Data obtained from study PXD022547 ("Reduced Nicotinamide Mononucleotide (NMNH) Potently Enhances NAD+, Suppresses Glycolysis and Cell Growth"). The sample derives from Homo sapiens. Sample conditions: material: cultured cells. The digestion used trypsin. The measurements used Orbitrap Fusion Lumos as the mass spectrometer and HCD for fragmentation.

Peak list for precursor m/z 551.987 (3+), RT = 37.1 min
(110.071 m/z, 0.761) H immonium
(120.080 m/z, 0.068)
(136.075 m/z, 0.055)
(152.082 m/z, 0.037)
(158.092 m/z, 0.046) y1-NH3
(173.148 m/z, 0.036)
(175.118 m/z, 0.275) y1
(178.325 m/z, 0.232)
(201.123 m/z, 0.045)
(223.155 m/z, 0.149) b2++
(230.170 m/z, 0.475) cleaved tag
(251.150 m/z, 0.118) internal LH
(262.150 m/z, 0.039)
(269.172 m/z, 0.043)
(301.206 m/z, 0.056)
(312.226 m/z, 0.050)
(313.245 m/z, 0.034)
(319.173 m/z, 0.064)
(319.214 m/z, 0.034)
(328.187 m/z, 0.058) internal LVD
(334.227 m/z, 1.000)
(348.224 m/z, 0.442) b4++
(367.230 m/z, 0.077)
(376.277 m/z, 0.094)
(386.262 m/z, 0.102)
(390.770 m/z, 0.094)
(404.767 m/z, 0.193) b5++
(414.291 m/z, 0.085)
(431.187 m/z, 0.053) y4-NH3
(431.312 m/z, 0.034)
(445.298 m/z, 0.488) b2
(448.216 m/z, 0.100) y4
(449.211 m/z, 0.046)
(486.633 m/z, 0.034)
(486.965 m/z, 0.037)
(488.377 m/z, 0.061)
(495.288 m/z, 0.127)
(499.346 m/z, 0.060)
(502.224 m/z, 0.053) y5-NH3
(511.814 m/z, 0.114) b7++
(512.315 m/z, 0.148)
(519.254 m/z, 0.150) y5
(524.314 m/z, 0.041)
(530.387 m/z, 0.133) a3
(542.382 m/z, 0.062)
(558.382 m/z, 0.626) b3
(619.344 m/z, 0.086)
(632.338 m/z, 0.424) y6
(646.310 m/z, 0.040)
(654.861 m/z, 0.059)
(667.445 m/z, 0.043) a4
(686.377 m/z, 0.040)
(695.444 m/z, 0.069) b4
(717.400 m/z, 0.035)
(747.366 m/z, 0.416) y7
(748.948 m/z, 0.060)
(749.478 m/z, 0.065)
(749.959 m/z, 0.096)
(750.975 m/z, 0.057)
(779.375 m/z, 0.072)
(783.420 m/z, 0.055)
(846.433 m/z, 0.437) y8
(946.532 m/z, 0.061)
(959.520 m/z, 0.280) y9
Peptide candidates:
1. SK[+229.1629]LHLVDLAGSER, fairly high, 90%
2. SK[+229.1629]IHLVDLAGSER, very low, 5%
Leucine and isoleucine cannot be told apart here.
Chemical formula: C69[13C]4H125N20[15N]O22
Calculated mass: 1652.9413 Da
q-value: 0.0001
Measured neutral mass: 1652.939 Da
Order not shown by the fragments: S1-K2, G10-E12